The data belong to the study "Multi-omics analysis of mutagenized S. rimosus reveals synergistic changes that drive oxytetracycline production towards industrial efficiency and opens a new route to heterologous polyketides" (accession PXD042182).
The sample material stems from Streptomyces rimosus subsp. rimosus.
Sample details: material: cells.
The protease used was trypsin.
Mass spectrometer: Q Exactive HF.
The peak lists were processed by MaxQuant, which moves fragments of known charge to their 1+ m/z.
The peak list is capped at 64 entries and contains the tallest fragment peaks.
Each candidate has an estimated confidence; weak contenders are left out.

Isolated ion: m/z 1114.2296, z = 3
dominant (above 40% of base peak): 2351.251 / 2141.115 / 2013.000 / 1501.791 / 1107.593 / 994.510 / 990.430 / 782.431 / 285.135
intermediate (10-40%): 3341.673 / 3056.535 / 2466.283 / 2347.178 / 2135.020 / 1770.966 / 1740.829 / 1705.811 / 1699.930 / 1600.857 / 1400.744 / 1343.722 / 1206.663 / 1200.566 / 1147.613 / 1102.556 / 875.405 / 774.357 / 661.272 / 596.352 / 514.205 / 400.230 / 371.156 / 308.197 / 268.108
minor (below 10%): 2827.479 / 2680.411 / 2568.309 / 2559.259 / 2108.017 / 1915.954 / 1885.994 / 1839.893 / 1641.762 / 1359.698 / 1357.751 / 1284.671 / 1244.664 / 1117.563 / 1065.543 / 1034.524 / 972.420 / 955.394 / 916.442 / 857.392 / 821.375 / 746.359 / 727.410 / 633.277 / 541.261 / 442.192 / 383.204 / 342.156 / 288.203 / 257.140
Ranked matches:
  FHGGDFLTDPLPSADAVVTGHVLPDWPVPQR 99%
Formula: C154H226N40O44; Monoisotopic mass: 3339.6677 Da; Precursor mass error: -0.2 ppm; Matched intensity: 78%; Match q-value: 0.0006; Source protein: Demethylspheroidene O-methyltransferase (crtF1, A0ABY3YU44); Protein positions: 228-258; Neutral mass: 3339.667 Da; Order not fixed by the main ion series: F1-H2, G4-D5, P10-L11, P12-A14, P24-D25, P27-V28, P29-R31
Identified fragments: 400.230 [y3], 596.352 [y5], 782.431 [y6], 994.510 [y8], 1107.593 [y9], 1206.663 [y10], 1343.722 [y11], 1400.744 [y12], 1501.791 [y13], 1600.857 [y14], 1699.930 [y15], 1770.966 [y16], 1885.994 [y17], 2141.115 [y20], 2351.251 [y22], 2466.283 [y23], 2680.411 [y25], 2827.479 [y26], 3056.535 [y29], 285.135 [b2], 342.156 [b3], 514.205 [b5], 661.272 [b6], 774.357 [b7], 875.405 [b8], 990.430 [b9], 1200.566 [b11], 1641.762 [b16], 821.375 [b16++], 1740.829 [b17], 1839.893 [b18], 2135.020 [b21], 2347.178 [b23], 2559.259 [b25], 383.204 [y3-NH3], 857.392 [b8-H2O], 972.420 [b9-H2O], 257.140 [a2], 633.277 [a6], 746.359 [a7], 308.197 [internal-PLP], 371.156 [internal-PSAD], 442.192 [internal-PSADA], 541.261 [internal-PSADAV]